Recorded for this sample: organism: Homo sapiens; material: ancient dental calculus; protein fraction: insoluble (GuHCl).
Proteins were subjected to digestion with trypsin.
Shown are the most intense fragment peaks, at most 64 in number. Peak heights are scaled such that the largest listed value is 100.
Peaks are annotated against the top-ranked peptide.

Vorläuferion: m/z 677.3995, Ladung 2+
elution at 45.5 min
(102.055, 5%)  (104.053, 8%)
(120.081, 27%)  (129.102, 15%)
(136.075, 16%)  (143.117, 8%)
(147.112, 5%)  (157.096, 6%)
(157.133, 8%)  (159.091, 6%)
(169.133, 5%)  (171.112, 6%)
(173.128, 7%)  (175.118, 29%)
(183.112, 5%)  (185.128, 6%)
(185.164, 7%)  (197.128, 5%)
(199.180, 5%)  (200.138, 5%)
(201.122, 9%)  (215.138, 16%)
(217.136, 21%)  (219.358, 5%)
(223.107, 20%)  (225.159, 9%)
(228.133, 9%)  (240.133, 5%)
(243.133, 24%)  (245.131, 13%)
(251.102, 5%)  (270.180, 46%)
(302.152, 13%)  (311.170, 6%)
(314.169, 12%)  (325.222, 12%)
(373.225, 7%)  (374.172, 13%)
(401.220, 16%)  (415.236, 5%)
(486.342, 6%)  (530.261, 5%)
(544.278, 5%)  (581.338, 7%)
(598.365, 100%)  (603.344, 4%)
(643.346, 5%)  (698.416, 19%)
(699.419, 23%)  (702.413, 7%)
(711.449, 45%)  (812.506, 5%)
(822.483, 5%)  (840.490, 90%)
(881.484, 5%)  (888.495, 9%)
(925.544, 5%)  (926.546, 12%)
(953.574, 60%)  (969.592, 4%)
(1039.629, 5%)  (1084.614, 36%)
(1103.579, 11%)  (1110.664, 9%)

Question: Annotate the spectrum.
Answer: E immonium (102.055); M immonium (104.053); a2 (129.102); internal GI-CO (143.117); b2 (157.096); internal AI-CO (157.133); internal GI (171.112); y1 (175.118); internal AI (185.128); internal IE-CO (215.138); internal IM-CO (217.136); internal PAA (240.133); internal IE (243.133); internal IM (245.131); b3 (270.180); internal GIM (302.152); internal PAAA (311.170); a4 (373.225); internal MIE (374.172); b4 (401.220); internal GIMI (415.236); y6-NH3 (581.338); y6 (598.365); b6 (643.346); y7 (711.449); y8-H2O (822.483); y8 (840.490); y9 (953.574); y10 (1084.614)

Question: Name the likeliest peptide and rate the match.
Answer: VGIMIEIPAAAIR 0.99